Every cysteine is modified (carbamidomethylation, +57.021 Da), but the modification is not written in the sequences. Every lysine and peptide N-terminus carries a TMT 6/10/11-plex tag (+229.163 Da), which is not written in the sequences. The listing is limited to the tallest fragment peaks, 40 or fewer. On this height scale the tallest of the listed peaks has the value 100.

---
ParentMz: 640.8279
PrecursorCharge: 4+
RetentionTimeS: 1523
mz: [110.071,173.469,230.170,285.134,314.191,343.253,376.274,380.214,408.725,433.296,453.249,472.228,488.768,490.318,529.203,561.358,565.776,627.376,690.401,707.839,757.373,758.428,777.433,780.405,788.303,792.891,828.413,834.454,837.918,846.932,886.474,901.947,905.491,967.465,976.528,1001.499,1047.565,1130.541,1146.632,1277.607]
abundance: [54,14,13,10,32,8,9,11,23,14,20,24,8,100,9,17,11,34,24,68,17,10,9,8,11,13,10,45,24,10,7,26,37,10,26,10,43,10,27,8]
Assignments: y1 = 376.27, y2 = 433.30, y4 = 627.38, y4++ = 314.19, y6 = 886.47, y7 = 1001.50, y8 = 1130.54, y8++ = 565.78, y9 = 1277.61, y10++ = 707.84, y10+++ = 472.23, y11++ = 757.37, y12++ = 792.89, y13++ = 828.41, b1 = 343.25, b2 = 490.32, b3 = 561.36, b4 = 690.40, b5 = 777.43, b6 = 834.45, b7 = 905.49, b8 = 976.53, b9 = 1047.57, b10 = 1146.63, b13++ = 780.41, b14++ = 837.92, b15++ = 901.95, b16++ = 967.47, internal HF = 285.13, internal HFED = 529.20, immonium H = 110.07, tag ion = 230.17
Peptide matches:
  LFAESGAAAVHFEDQMHGGK: 99%
Mods: only the fixed ones
Formula: C108[13C]8H176N28[15N]2O33S
Calculated monoisotopic mass: 2559.2946 Da
Explained intensity: 88%
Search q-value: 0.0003
From protein: Isocitrate lyase (CTHT_0010800, G0S0P9)
Neutral mass: 2559.282 Da
Order not shown by the fragments: H17-G18

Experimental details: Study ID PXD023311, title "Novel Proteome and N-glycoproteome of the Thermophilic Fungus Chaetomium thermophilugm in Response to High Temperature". Origin (species): Thermochaetoides thermophila. Experimental condition: strain: CGMCC 3.17990; material: mycelium; medium: CCM medium; time: 3 days growth; temperature: 30, 50 and 55 °C mixed in one TMT set; fraction: 18. Protein digestion was performed with trypsin. Spectra were acquired by HCD fragmentation; the instrument was Q Exactive Plus.